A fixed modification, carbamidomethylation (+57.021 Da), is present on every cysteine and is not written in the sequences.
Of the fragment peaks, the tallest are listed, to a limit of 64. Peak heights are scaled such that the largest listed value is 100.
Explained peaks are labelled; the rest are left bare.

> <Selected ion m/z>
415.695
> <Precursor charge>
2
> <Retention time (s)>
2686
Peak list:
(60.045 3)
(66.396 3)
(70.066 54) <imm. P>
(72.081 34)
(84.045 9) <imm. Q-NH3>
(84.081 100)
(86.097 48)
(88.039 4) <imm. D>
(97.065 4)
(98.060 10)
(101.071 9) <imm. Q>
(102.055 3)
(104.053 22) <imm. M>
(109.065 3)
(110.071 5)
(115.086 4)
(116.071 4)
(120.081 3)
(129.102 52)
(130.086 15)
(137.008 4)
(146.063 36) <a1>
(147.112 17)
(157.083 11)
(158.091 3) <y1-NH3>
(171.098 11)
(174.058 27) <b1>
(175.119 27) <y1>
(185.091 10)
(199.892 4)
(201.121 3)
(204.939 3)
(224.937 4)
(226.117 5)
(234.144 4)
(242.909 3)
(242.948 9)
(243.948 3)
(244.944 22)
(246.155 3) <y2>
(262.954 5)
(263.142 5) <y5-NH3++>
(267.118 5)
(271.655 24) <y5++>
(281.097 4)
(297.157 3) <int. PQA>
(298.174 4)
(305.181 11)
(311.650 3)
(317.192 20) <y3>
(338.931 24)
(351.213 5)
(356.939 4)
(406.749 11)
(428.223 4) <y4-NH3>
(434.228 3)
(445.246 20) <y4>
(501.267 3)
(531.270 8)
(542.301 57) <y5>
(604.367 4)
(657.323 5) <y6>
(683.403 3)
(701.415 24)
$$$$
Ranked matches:
* (+42.01)-MDPQAAR	high
Mods: acetylation on the N-terminus
Molecular formula: C33H55N11O12S
Monoisotopic mass: 829.3752 Da
Bonds covered: 6 of 6
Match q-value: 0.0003
Protein match: Cooperator of PRMT5 (COPRS, H9EXV5)
Organism: Macaca mulatta
Order not fixed by the main ion series: none
Likely interfering peptide: KPSLVASK, charge 2, m/z 415.26; its peaks: 147.112 = y1; 234.144 = y2; 305.181 = y3; 604.367 = y6; 683.403 = b7; 701.415 = y7

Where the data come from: The study covers Macaca mulatta and Rattus norvegicus. Conditions of this sample: material: dorsolateral prefrontal cortex; time: 7 years of age; age group: young; extract: heat-stable fraction, total lysate (unenriched). The protease used was trypsin. Instrument used: Q Exactive.